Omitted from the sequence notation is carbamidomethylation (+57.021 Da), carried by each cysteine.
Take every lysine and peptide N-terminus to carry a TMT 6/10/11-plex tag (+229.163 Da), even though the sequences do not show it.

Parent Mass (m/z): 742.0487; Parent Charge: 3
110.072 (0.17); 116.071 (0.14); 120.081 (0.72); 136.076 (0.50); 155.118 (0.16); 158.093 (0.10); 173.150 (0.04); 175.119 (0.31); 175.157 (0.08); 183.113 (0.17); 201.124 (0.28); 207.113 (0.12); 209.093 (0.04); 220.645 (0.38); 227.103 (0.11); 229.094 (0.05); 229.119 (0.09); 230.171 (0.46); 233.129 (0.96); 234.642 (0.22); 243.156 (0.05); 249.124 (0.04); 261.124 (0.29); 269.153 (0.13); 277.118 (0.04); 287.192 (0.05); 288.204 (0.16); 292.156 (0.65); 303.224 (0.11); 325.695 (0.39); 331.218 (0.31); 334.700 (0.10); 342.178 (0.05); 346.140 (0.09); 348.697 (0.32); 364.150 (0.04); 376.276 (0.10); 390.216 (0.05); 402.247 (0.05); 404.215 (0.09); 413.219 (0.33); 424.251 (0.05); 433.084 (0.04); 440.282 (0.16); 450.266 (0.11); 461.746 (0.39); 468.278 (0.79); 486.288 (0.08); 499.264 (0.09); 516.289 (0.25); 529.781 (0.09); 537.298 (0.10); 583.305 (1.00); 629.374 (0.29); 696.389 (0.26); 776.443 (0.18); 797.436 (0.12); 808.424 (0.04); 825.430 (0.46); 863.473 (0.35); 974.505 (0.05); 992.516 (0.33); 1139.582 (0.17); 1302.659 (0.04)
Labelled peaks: H immonium (110.072); F immonium (120.081); Y immonium (136.076); y1-NH3+ (158.093); y1+ (175.119); N(+0.98)L-CO internal (201.124); EP-H2O internal (209.093); EP internal (227.103); NN internal (229.094); N(+0.98)L internal (229.119); cleaved tag (230.171); PY-CO internal (233.129); b2++ (234.642); FE-CO internal (249.124); PY internal (261.124); FE internal (277.118); y2+ (288.204); b3++ (292.156); a1+ (303.224); b1+ (331.218); INN internal (342.178); FES-H2O internal (346.140); b4++ (348.697); FES internal (364.150); y3+ (402.247); b5-H2O++ (404.215); b5++ (413.219); a2+ (440.282); b2-H2O+ (450.266); b6++ (461.746); b2+ (468.278); y4-NH3+ (499.264); y4+ (516.289); b3+ (583.305); y5+ (629.374); b4+ (696.389); y6+ (776.443); a5+ (797.436); b5+ (825.430); y7+ (863.473); y8-H2O+ (974.505); y8+ (992.516); y9+ (1139.582); y10+ (1302.659)
Suggested sequence: THN(+0.98)LEPYFESFINNLR
ID confidence: 99%
Modified residues: deamidation on N3
Chemical formula: C99[13C]4H151N24[15N]O30
Calculated mass: 2223.1163 Da
Bond coverage: 15 of 15
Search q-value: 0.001
Protein match: Keratin, type II cytoskeletal 1 (KRT1, P04264)
Organism: Homo sapiens
Precursor neutral mass: 2223.124 Da
Order not shown by the fragments: none

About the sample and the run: The sample is from Mus musculus. Experimental condition: strain: C57BL/6 background; material: tibialis anterior muscle; health: mixed: healthy and Duchenne muscular dystrophy models; time: 16 weeks of age; multiplexed genotypes: wild type, mdx, mdx52 (3 mice each); fraction: IEF fraction 54. Proteins were digested with trypsin. Spectra from Q Exactive, fragmentation method HCD.